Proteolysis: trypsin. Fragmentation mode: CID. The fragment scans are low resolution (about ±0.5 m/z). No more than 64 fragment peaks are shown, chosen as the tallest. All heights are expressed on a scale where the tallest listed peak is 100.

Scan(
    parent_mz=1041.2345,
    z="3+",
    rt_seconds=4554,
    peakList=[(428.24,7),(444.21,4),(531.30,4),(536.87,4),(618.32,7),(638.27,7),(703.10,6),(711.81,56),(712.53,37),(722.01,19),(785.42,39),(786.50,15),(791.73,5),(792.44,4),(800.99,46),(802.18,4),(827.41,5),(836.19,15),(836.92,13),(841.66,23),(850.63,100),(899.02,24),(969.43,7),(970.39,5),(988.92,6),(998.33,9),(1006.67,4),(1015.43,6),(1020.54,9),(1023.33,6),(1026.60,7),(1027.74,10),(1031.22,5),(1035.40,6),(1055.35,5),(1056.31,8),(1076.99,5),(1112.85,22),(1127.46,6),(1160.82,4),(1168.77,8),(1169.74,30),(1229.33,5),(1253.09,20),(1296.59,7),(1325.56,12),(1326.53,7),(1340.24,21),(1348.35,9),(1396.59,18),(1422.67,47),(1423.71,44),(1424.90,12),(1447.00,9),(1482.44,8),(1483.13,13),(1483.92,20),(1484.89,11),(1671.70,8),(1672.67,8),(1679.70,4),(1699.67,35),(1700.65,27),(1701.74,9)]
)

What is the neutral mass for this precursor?
Take the m/z, subtract 1.00728, multiply what remains by 3, and you get 3120.682 Da.

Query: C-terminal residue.
Arginine (R)

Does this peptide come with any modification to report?
Yes. Present: a TMT 6/10/11-plex tag on the N-terminus.

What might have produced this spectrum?
[+229.1629]-TLSSPSNRPSGEASVPPTSAALPFLPVGR
Confidence: 99%

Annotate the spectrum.
y4+ at 428.24, b2+ at 444.21, b3+ at 531.30, b8++ at 536.87, b4+ at 618.32, y14++ at 711.81, b12++ at 722.01, y7+ at 785.42, y7+ 13C at 786.50, b14++ at 800.99, b15-H2O++ at 841.66, b15++ at 850.63, b16++ at 899.02, y9+ at 969.43, y9+ 13C at 970.39, b18-H2O++ at 988.92, b18++ at 998.33, prec-H2O+++ at 1035.40, b20++ at 1076.99, b21++ at 1112.85, y11+ at 1127.46, y25++ at 1253.09, y13+ at 1325.56, y13+ 13C at 1326.53, y28++ or b26++ at 1396.59, y14+ at 1422.67, y14+ 13C at 1423.71, y17+ at 1679.70, b15+ at 1699.67, b15+ 13C at 1700.65

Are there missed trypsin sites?
It has none.